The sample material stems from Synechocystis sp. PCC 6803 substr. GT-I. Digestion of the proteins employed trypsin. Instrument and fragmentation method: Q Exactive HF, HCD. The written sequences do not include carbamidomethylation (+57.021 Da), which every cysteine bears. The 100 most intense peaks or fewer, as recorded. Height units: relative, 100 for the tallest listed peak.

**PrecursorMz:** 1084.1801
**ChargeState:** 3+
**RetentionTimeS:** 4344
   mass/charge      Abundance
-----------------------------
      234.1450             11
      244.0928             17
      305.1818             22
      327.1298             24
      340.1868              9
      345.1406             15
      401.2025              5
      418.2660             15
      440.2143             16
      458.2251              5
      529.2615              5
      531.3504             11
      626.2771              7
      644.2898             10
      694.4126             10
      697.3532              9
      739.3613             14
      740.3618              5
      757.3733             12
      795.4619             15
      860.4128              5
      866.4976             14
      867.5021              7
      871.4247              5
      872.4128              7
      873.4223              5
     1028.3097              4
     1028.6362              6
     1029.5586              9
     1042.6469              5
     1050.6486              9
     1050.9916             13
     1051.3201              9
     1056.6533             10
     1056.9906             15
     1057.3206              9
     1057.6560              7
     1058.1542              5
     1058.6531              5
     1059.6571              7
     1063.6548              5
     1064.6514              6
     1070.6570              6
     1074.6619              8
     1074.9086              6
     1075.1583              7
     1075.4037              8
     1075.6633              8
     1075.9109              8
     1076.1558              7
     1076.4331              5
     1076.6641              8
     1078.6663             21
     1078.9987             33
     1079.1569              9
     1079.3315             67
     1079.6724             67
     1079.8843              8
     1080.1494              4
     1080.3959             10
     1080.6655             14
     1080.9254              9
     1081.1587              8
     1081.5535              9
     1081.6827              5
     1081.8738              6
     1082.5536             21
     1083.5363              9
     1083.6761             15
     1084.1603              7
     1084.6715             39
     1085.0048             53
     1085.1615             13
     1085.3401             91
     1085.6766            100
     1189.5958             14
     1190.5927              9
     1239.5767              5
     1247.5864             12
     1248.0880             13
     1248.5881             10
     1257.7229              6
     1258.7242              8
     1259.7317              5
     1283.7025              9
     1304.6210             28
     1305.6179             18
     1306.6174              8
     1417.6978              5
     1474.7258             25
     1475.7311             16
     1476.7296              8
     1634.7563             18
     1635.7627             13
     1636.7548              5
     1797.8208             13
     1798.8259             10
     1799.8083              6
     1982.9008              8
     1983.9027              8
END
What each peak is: y11 1304.6210; y13 1474.7258; b3-H2O 327.1298; y3 305.1818; y11 13C 1305.6179; y14 1634.7563; b2 244.0928; y13 13C 1475.7311; b4-H2O 440.2143; y4 418.2660; y7 795.4619; b3 345.1406; y8 866.4976; y10 1189.5958; b7-H2O 739.3613; y22++ 13C 1248.0880; y14 13C 1635.7627; y15 1797.8208; y22++ 1247.5864; b7 757.3733; y2 234.1450; y5 531.3504; y22++ 13C2 1248.5881; b6 644.2898; y15 13C 1798.8259; y6 694.4126; y9 1029.5586; y10 13C 1190.5927; int PLE 340.1868; y17 13C 1983.9027; y11 13C2 1306.6174; y17 1982.9008; y13 13C2 1476.7296; b6-H2O 626.2771; y8 13C 867.5021; y12 1417.6978; y14 13C2 1636.7548; b7-H2O 13C 740.3618; b5 529.2615; int TIAD 401.2025; b4 458.2251
Ranked matches:
- DQTIADLPLETAGQYCGLDCYATYLLASK 99%
Modified residues: only the fixed ones
Calculated mass: 3249.5210 Da
Precursor error: -0.8 ppm
Share of listed intensity explained: 36%
Cleavages seen: 21 of 28
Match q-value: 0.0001
Protein match: DNA polymerase I (polA, Q55971)
Observed mass: 3249.518 Da
Stretches of unproven order: D1-Q2, P8-A12, G13-Q14, S28-K29